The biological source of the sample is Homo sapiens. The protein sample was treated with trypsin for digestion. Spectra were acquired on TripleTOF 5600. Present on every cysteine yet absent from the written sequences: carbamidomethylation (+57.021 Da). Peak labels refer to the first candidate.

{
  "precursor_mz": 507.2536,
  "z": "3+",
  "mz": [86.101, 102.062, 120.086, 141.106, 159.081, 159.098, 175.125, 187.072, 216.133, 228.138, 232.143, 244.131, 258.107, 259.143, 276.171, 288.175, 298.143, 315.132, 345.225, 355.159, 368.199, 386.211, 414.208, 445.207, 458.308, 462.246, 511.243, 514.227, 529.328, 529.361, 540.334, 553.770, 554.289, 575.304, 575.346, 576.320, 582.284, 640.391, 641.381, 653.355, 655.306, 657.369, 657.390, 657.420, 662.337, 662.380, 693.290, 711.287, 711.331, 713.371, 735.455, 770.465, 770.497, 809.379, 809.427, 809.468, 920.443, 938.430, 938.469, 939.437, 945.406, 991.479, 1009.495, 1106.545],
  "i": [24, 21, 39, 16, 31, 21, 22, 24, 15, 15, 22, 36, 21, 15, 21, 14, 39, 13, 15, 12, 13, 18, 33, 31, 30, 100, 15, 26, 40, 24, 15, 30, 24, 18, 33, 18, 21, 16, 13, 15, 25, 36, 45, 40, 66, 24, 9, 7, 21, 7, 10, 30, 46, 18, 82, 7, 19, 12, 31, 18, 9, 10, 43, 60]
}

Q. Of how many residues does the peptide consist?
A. It has 14 residues.

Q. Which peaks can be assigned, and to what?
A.
| m/z | ion |
|---|---|
| 187.07 | b2 |
| 258.11 | b3 |
| 259.14 | y2-NH3 |
| 276.17 | y2 |
| 315.13 | b4 |
| 445.21 | internal PAEF |
| 462.25 | y3 |
| 511.24 | b6 |
| 554.29 | a7 |
| 582.28 | b7 |
| 711.33 | b8 |
| 809.43 | y6 |
| 938.47 | y7 |
| 1009.50 | y8 |
| 1106.55 | y9 |

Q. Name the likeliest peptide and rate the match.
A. GEAGVPAEFSIWTR, probability 90%

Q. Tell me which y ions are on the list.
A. y2, y3, y6, y7, y8 and y9.

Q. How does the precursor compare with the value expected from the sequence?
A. Referenced to the computed m/z of 507.2562, the error is -5.1 ppm.

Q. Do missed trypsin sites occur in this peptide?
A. There are none.